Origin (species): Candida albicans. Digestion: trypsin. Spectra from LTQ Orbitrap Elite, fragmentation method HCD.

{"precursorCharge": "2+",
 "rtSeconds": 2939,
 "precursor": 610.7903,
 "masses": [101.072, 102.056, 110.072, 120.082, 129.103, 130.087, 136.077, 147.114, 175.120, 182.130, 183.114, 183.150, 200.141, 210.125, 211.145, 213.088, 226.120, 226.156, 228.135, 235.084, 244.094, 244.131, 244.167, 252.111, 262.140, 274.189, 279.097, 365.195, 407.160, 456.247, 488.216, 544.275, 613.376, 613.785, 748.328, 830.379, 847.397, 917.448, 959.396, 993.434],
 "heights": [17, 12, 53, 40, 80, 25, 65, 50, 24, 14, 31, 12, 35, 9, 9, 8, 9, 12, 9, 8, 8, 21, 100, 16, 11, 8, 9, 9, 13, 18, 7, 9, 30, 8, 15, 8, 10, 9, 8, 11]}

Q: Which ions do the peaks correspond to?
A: 147.11 is y1 | 244.17 is y2 | 456.25 is y4 | 830.38 is y7 | 993.43 is y8 | 228.14 is b2 | 129.10 is y1-H2O | 130.09 is y1-NH3 | 226.16 is y2-H2O | 210.13 is b2-H2O | 488.22 is b4-H2O | 959.40 is b8-H2O | 101.07 is a1 | 200.14 is a2 | 213.09 is internal PD | 244.09 is internal DQ | 279.10 is internal YD | 407.16 is internal YDQ | 136.08 is imm. Y

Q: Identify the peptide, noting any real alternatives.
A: QVYDQMPDPK
Certainty: 0.99
Alternative assignments: n/a